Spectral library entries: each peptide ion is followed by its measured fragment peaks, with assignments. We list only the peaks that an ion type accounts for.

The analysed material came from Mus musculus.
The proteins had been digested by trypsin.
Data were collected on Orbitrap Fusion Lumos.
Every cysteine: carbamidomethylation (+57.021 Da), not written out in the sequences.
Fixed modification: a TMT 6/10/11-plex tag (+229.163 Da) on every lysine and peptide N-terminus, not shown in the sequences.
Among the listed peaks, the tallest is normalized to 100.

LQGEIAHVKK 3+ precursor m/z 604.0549
110.071 5 immonium H
230.170 100 tag ion
315.259 9 a1
343.254 12 b1
376.275 29 y1
416.804 7 y3^2
471.312 9 b2
485.334 7 y4^2
489.786 4 b7^2
657.377 19 b4
670.426 9 y8^2
733.532 6 y2
770.459 10 b5
832.599 8 y3
841.498 12 b6
Assignment confidence: almost certain, 99%

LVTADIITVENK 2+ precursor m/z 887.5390
230.170 100 tag ion
288.119 8 internal TAD
315.259 27 a1
343.254 49 b1
376.275 23 y1
442.322 21 b2
490.318 16 y2
543.370 14 b3
614.408 9 b4
619.361 17 y3
718.428 7 y4
729.433 62 b5
819.478 13 y5
842.517 22 b6
932.560 16 y6
955.603 19 b7
1038.640 11 b8-18
1045.642 10 y7
1056.648 9 b8
1231.706 9 y9
1332.755 13 y10
1431.825 12 y11
Assignment confidence: almost certain, 99%

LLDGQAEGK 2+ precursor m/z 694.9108
230.170 100 tag ion
315.259 23 a1
343.254 39 b1
376.275 11 y1
428.343 4 a2
433.297 33 y2
456.338 17 b2
544.331 2 y3-18
562.339 18 y3
571.365 54 b3
628.386 7 b4
633.376 18 y4
728.449 10 a5
744.409 4 y5-17
756.444 16 b5
799.484 3 a6
800.447 2 y6-18
818.456 46 y6
827.481 10 b6
928.528 4 a7
933.482 22 y7
956.523 13 b7
1013.546 5 b8
1046.566 19 y8
Assignment confidence: almost certain, 99%